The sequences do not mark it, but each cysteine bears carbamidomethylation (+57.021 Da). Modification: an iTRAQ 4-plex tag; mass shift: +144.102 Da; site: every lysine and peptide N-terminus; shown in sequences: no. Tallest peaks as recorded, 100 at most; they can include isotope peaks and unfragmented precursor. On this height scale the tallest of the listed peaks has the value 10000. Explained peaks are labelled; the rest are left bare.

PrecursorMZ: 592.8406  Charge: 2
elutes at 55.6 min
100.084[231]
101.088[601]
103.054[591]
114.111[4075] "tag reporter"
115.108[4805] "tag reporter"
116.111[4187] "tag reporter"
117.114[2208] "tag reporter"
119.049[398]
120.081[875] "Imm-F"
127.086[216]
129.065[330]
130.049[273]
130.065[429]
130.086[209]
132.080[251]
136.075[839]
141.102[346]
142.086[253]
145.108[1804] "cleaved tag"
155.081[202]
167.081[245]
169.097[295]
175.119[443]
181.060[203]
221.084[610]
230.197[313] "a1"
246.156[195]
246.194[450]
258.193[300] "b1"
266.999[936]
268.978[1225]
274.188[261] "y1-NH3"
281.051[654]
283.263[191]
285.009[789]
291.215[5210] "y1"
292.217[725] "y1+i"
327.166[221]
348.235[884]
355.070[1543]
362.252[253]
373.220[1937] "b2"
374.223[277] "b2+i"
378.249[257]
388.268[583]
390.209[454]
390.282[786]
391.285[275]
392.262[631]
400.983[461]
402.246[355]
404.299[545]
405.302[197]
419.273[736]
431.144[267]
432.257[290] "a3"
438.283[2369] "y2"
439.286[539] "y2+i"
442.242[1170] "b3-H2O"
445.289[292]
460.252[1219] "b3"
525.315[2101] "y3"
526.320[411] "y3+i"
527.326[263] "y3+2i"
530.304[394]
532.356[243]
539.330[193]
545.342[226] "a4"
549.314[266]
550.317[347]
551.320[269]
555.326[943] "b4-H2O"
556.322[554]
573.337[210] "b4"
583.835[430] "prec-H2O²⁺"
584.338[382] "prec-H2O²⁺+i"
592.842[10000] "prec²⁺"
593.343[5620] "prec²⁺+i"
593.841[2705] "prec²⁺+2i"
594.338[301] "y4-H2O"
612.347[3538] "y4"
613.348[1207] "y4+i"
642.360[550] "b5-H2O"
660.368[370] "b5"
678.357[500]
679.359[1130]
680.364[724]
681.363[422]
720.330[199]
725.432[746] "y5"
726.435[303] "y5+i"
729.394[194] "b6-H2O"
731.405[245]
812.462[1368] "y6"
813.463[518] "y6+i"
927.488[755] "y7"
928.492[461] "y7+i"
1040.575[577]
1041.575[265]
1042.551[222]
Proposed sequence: IDSLSSFK [confident]
PTMs: only the fixed ones
Calculated monoisotopic mass: 1183.6692 Da
Explained intensity: 71%
Backbone bonds with an ion: 7 of 7
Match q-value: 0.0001
Protein match: Collagen alpha-2(VI) chain (COL6A2, P12110)
Location: 681-688
Protein's organism: Homo sapiens
Order taken from the database: none

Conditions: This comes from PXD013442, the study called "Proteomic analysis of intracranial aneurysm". In terms of species, the sample is from Homo sapiens. Sample conditions: material: brain vessel tissue; groups in itraq mix: control and three intracranial aneurysm subgroups (pooled). The peptides result from digestion with trypsin. Instrument = LTQ Orbitrap; fragmentation = HCD.